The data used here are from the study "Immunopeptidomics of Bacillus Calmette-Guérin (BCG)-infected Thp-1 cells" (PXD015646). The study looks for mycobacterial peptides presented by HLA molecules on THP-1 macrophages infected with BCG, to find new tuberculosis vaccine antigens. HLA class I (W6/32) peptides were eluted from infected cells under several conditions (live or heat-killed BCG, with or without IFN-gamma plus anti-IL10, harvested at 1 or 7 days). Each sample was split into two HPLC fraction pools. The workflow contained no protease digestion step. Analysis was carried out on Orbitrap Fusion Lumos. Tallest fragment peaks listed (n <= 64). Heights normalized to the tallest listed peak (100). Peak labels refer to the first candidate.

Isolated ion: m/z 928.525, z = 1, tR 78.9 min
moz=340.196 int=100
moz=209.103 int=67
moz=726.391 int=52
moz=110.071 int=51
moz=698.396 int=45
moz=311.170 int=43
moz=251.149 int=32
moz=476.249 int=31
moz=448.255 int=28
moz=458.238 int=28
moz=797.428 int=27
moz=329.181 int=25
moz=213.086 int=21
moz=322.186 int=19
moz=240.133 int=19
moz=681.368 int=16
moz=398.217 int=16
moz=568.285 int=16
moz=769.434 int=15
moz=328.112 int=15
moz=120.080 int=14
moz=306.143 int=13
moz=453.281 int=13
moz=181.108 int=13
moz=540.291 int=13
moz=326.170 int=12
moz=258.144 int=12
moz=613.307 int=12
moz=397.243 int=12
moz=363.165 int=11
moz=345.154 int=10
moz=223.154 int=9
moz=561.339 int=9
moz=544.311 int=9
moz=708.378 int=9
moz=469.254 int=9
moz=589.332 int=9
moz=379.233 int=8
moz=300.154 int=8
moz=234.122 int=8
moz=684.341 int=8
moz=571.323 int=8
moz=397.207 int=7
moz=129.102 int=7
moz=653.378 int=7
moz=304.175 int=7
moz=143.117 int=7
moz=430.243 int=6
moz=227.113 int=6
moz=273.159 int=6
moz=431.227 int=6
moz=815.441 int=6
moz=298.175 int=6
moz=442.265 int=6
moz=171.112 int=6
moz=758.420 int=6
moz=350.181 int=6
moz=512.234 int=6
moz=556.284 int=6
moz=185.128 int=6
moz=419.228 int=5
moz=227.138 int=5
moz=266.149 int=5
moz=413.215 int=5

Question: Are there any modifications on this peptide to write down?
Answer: Modifications to report: none.

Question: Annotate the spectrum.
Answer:
y(3) +HAL: 340.196
y(4) +L: 453.281
y(7) +SAF: 758.420
b(2) +GL: 171.112
b(3) +S: 258.144
b(4) +A: 329.181
b(5) +F: 476.249
b(6) +L: 589.332
b(7) +H: 726.391
b(8) +A: 797.428
y(2)-H2O: 185.128
y(3)-H2O: 322.186
b(4)-H2O: 311.170
b(5)-H2O: 458.238
b(6)-H2O: 571.323
b(7)-H2O: 708.378
a(2): 143.117
a(5): 448.255
a(6): 561.339
a(7): 698.396
a(8): 769.434
internal HA-CO: 181.108
internal HA: 209.103
internal LH-CO: 223.154
internal LH: 251.149
internal SAF: 306.143
internal FLH: 398.217
internal LSAF: 419.228
internal AFLH: 469.254
immonium H: 110.071
immonium F: 120.080

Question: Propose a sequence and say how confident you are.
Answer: GLSAFLHAL, probability 95%